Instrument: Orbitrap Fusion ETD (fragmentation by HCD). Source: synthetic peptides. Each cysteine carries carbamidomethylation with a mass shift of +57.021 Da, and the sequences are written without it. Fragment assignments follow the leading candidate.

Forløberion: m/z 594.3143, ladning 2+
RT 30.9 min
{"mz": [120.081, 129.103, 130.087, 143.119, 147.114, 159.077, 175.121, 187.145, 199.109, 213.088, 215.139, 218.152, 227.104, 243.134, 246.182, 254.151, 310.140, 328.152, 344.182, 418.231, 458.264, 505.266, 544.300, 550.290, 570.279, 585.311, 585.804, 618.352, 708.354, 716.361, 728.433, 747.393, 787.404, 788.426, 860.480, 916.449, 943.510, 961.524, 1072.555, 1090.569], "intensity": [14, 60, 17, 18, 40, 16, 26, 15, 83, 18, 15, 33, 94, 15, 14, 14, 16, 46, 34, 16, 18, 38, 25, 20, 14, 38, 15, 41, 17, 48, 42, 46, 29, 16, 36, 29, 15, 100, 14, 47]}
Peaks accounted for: 147.11 = y_1 | 218.15 = y_2 | 418.23 = y_4 | 505.27 = y_5 | 618.35 = y_6 | 747.39 = y_7 | 860.48 = y_8 | 961.52 = y_9 | 1090.57 = y_10 | 227.10 = b_2 | 328.15 = b_3 | 570.28 = b_5 | 129.10 = y_1-H2O | 130.09 = y_1-NH3 | 943.51 = y_9-H2O | 1072.56 = y_10-H2O | 310.14 = b_3-H2O | 199.11 = a_2 | 585.31 = precursor-H2O++ | 585.80 = precursor-NH3++ | 159.08 = int. SA | 187.15 = int. TL-CO | 215.14 = int. TL | 243.13 = int. LE | 344.18 = int. ETL
Proposed peptide: PETLELSAEAK (prob. 99%)
Mods: none
Formula: C51H86N12O20
Precursor mass error: +5.0 ppm
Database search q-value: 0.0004
Measured neutral mass: 1186.614 Da